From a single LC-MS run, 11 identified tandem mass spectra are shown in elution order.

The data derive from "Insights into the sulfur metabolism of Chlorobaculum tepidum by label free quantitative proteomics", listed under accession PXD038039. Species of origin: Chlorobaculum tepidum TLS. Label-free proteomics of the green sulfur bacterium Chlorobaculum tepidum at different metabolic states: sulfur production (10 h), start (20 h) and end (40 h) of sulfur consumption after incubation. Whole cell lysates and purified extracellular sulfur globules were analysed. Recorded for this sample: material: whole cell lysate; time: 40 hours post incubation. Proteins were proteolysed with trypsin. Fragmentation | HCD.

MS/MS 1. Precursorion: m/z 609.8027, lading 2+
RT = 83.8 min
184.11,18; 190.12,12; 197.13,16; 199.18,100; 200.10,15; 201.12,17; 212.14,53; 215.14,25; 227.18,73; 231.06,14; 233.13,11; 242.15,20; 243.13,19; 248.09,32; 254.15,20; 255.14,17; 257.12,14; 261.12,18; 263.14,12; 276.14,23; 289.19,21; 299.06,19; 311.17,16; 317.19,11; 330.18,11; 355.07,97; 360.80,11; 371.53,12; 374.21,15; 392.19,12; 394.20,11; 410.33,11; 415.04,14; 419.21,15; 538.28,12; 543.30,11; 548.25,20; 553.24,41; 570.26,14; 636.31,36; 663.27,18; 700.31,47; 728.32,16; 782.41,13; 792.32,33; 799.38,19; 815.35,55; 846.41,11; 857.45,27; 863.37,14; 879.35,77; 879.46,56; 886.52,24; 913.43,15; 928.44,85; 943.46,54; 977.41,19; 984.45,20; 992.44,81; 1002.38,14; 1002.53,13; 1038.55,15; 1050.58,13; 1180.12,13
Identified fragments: y3 +M(ox)PR at 419.21 | y4 +E at 548.25 | y5 +D at 663.27 | y6 +E at 792.32 | y7 +S at 879.35 | y8 +L at 992.44 | b2 +IL at 227.18 | y2-17 at 255.14 | y6-64 at 728.32 | y7-64 at 815.35 | y8-64 at 928.44 | a2 at 199.18
Proposed peptides:
1. ILLSEDEM(ox)PR (almost certain)
PTMs: oxidation on M8
Calculated mass: 1217.5962 Da
Protein: Tryptophan synthase beta chain (trpB-2, Q8KFX8)

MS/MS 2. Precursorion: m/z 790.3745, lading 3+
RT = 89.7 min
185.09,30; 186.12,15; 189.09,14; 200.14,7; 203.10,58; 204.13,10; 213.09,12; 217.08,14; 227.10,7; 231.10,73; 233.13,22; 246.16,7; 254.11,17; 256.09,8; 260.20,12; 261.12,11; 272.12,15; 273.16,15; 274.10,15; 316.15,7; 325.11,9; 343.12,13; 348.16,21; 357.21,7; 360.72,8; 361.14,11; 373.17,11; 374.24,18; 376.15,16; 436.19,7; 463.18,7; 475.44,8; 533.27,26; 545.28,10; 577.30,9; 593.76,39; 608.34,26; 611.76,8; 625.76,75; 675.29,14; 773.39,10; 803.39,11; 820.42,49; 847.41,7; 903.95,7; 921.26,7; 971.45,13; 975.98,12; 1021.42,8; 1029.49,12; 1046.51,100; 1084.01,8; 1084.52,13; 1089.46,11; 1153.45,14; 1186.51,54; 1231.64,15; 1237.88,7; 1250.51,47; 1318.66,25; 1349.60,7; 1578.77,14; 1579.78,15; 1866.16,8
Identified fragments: y2 +LK at 260.20 | y3 +N at 374.24 | y5 +YA at 608.34 | y7 +PD at 820.42 | y9 +PE at 1046.51 | y11 +GK at 1231.64 | y12 +S at 1318.66 | y14 +PY at 1578.77 | y15(2+) +D at 847.41 | y16(2+) +I at 903.95 | y18(2+) +GS at 975.98 | y20(2+) +SE at 1084.01 | b2 +TT at 203.10 | y3-17 at 357.21 | y7-17 at 803.39 | y9-17 at 1029.49 | b2-18 at 185.09 | b3-18 at 272.12 | int SEG-18 at 256.09 | int SGK at 273.16 | int SEG at 274.10 | int SID at 316.15 | int PYS at 348.16 | int SEGS at 361.14 | int GSID at 373.17 | int DPY at 376.15 | int DPYS at 463.18 | int PYSGK at 533.27 | y20(2+) isotope at 1084.52 | y14 isotope at 1579.78
Proposed peptides:
1. TTSEGSIDPYSGKPEPDYANLK (almost certain)
PTMs: none
Calculated mass: 2368.1071 Da
Protein: Adenylylsulfate reductase, beta subunit (aspB, Q8KE28)

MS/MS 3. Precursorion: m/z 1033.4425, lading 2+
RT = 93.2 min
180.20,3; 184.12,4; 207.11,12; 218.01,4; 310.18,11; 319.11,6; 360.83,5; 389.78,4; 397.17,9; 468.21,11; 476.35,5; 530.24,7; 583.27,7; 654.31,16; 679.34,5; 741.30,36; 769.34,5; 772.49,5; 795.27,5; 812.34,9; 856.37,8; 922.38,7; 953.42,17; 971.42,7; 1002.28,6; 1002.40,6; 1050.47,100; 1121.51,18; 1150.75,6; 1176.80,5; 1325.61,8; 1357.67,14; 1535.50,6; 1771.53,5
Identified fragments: y2 +YK at 310.18 | y5 +TGD at 583.27 | y6 +A at 654.31 | y7 +D at 769.34 | y8 +S at 856.37 | y9 +P at 953.42 | y10 +P at 1050.47 | y11 +A at 1121.51 | y13 +GF at 1325.61 | a2 at 207.11 | int GGGM(ox) at 319.11 | int PPSD at 397.17 | int PPSDA at 468.21
Proposed peptides:
1. SFSTGGGM(ox)GFAPPSDATGDYK (highly likely)
PTMs: oxidation on M8
Calculated mass: 2064.8735 Da
Protein: ATP-dependent Clp protease, ATP-binding subunit ClpC (clpC, Q8KFX9)

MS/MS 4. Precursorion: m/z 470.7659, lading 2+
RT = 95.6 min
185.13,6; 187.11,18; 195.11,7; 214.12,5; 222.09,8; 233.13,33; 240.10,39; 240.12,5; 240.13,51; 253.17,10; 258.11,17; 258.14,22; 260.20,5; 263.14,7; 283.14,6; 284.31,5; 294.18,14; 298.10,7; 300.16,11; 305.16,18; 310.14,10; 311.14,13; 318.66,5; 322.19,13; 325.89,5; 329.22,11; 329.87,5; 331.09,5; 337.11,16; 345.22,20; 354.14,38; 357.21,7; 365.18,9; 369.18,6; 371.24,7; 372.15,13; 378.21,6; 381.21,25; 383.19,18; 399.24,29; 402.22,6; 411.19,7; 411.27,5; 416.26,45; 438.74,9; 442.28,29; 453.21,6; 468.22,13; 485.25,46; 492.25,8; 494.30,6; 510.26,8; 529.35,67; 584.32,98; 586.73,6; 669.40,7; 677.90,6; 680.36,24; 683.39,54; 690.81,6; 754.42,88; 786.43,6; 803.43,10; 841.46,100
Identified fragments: y2 +FR at 322.19 | y3 +Y at 485.25 | y4 +V at 584.32 | y5 +V at 683.39 | y6 +A at 754.42 | y7 +S at 841.46 | b2 +VS at 187.11 | b3 +A at 258.14 | b4 +V at 357.21 | y2-17 at 305.16 | y3-17 at 468.22 | b3-18 at 240.13 | a4 at 329.22 | int VY at 263.14 | int YF-28 at 283.14 | int YF at 311.14
Proposed peptides:
1. VSAVVYFR (almost certain)
PTMs: none
Calculated mass: 939.5178 Da
Protein: Protein QmcA (CT0796, Q8KE93)

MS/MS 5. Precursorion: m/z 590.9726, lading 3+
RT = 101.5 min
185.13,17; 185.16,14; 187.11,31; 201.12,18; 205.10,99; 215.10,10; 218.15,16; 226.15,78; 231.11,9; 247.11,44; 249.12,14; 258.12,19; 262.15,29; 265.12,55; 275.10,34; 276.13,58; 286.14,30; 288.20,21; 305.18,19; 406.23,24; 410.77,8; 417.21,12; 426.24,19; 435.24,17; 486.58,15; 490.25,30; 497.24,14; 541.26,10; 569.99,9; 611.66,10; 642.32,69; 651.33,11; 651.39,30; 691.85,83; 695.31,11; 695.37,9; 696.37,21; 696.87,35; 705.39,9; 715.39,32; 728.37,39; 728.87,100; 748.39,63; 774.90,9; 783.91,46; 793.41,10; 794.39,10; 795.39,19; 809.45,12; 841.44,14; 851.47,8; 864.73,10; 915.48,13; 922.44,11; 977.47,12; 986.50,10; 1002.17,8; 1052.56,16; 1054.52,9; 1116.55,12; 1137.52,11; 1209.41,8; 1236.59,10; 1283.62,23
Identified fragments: y2 +AK at 218.15 | y3 +S at 305.18 | y4 +T at 406.23 | y9 at 1054.52 | y11 +TQ at 1283.62 | y11(2+) at 642.32 | y12(2+) +V at 691.85 | y13(2+) +L at 748.39 | y14(2+) +A at 783.91 | b2 +GF at 205.10 | b3 +A at 276.13 | y2-17 at 201.12 | y6-17 at 651.33 | y14-18(2+) at 774.90 | b3-18 at 258.12
Proposed peptides:
1. GFALVTQDDRYVTSAK (almost certain)
PTMs: none
Calculated mass: 1769.8948 Da
Protein: Exodeoxyribonuclease 7 large subunit (xseA, Q8KBF9)

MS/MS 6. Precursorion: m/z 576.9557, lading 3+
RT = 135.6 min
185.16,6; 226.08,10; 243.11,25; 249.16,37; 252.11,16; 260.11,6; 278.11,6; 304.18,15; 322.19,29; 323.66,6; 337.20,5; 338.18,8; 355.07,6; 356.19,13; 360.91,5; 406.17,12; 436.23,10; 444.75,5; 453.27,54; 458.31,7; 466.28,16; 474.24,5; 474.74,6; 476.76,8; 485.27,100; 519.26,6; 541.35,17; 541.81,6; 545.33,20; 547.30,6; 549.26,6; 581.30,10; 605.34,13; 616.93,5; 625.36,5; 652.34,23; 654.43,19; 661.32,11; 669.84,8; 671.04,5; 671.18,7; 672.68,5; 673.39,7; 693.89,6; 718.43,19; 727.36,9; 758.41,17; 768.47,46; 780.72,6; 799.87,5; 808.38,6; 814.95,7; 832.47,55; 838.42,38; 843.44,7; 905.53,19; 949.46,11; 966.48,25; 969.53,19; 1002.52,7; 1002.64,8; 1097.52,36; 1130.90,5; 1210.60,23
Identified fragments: y2 +YR at 338.18 | y3 +K at 466.28 | y4 +D at 581.30 | y5 +A at 652.34 | y6 +W at 838.42 | y7 +Q at 966.48 | y8 +M at 1097.52 | y8(2+) at 549.26 | y9 +L at 1210.60 | y10(2+) +Q at 669.84 | y12(2+) +YN at 808.38 | b4 at 519.26 | y7-17 at 949.46 | y7-18(2+) at 474.74 | y10-17(2+) at 661.32 | y12-17(2+) at 799.87 | a2 at 249.16 | int NQL at 356.19 | int YNQ at 406.17
Proposed peptides:
1. IYNQLMQWADKYR (almost certain)
PTMs: none
Calculated mass: 1727.8454 Da
Protein: Pyruvate, phosphate dikinase (ppd, Q8KBV0)

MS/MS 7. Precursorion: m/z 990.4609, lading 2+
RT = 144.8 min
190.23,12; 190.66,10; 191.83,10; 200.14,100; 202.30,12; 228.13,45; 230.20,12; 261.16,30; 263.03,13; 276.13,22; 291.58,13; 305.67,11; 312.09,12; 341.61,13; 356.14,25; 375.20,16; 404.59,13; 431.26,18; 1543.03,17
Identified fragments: y2 +NK at 261.16 | y4 +AV at 431.26 | b2 +NI at 228.13 | b3 +F at 375.20 | a2 at 200.14 | int FQ at 276.13 | int PEE at 356.14
Proposed peptides:
1. NIFQSDNPEEMMLAVNK (highly likely)
PTMs: none
Calculated mass: 1978.9128 Da
Protein: Uncharacterized protein (CT1773, Q8KBL3)

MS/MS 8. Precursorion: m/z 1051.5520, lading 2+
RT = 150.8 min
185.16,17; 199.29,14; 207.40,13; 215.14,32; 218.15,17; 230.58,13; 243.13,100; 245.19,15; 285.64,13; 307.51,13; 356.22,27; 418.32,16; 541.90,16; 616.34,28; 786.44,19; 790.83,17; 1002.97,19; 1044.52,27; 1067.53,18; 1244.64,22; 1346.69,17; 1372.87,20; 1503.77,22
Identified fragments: y2 +AK at 218.15 | y6 at 616.34 | y8 +AV at 786.44 | y10 +EE at 1044.52 | y12 +SI at 1244.64 | y15 +SAT at 1503.77 | b2 +LE at 243.13 | b3 +I at 356.22 | a2 at 215.14
Proposed peptides:
1. LEIVGSSATSIEEAVNNAVAK (highly likely)
PTMs: none
Calculated mass: 2101.0903 Da
Protein: Dodecin (CT2229, Q8KAD4)

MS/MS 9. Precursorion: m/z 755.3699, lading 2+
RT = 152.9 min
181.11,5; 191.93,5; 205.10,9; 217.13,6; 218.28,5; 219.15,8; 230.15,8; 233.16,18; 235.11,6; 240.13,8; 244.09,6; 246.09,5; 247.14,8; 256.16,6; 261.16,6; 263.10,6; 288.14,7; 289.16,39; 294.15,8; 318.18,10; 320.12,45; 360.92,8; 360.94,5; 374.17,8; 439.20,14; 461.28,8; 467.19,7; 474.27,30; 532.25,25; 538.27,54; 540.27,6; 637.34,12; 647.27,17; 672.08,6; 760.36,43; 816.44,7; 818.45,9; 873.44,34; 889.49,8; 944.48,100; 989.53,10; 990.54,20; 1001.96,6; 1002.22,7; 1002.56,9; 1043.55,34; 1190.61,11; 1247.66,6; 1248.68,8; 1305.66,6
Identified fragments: y2 +NR at 289.16 | y4 +QD at 532.25 | y5 +D at 647.27 | y6 +L at 760.36 | y7 +L at 873.44 | y8 +A at 944.48 | y9 +V at 1043.55 | y10 +F at 1190.61 | b2 +FG at 205.10 | b3 +D at 320.12 | b4 +F at 467.19 | a4 at 439.20 | int FV-28 at 219.15 | int DF-28 at 235.11 | int DQ at 244.09 | int FV at 247.14 | int DF at 263.10 | int FVA at 318.18
Proposed peptides:
1. FGDFVALLDQDNR (almost certain)
PTMs: none
Calculated mass: 1508.7260 Da
Protein: DUF4438 domain-containing protein (CT1979, Q8KB19)

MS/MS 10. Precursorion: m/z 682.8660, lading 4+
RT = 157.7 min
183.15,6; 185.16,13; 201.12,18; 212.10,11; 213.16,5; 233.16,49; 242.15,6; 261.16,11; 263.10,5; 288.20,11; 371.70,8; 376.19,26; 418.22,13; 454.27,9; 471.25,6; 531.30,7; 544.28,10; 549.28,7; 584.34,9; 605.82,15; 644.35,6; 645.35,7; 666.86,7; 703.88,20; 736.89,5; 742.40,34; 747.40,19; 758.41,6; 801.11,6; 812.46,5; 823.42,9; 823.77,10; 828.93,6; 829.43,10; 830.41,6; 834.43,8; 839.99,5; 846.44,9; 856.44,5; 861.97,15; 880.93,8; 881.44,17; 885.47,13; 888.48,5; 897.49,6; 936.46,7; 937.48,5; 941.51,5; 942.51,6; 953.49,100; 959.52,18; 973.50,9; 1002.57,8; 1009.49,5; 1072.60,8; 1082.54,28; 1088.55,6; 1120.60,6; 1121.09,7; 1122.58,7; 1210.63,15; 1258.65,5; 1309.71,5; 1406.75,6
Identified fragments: y3 +GWR at 418.22 | y4 +L at 531.30 | y5 +N at 645.35 | y6 +P at 742.40 | y6(2+) at 371.70 | y7 +N at 856.44 | y8 +P at 953.49 | y9 +E at 1082.54 | y10 +K at 1210.63 | y10(2+) at 605.82 | y12 +PV at 1406.75 | y12(2+) at 703.88 | y13(2+) +S at 747.40 | y14(2+) +Y at 828.93 | y15(2+) +I at 885.47 | y20(2+) at 1120.60 | b2 +LF at 261.16 | b3 +D at 376.19 | b8 at 846.44 | b9 +L at 959.52 | b10 +I at 1072.60 | b16(2+) at 888.48 | y8-17 at 936.46 | b9-18 at 941.51 | a2 at 233.16 | int PN at 212.10 | int FD at 263.10 | int PVKE at 454.27 | y14(2+) isotope at 829.43
Proposed peptides:
1. LFDIGGDKLIYSPVKEPNPNLGWR (almost certain)
PTMs: none
Calculated mass: 2727.4384 Da
Protein: Phosphoenolpyruvate-protein phosphotransferase (ptsI, Q8KFW6)

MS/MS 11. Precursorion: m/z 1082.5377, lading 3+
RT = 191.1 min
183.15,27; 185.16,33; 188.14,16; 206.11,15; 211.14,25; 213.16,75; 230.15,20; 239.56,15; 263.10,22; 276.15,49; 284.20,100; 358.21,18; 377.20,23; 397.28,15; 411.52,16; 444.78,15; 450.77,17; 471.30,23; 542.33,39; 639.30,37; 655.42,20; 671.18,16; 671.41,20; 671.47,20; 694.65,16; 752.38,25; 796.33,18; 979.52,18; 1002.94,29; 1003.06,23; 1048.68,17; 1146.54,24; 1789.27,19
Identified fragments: y2 +KE at 276.15 | y3 +T at 377.20 | y5 +DF at 639.30 | y6 +I at 752.38 | y8 +LN at 979.52 | b2 +IV at 213.16 | b3 +A at 284.20 | b4 +L at 397.28 | a2 at 185.16 | int LP-28 at 183.15 | int LP at 211.14 | int TK at 230.15 | int FD at 263.10 | int PIF at 358.21 | int LPIF at 471.30 | int PIFLA at 542.33
Proposed peptides:
1. IVALPIFLAGM(ox)ESTGASFDSGWLNIDFTKE (highly likely)
PTMs: oxidation on M11
Calculated mass: 3244.6002 Da
Protein: arsenite-transporting ATPase (CT0980, Q8KDR5)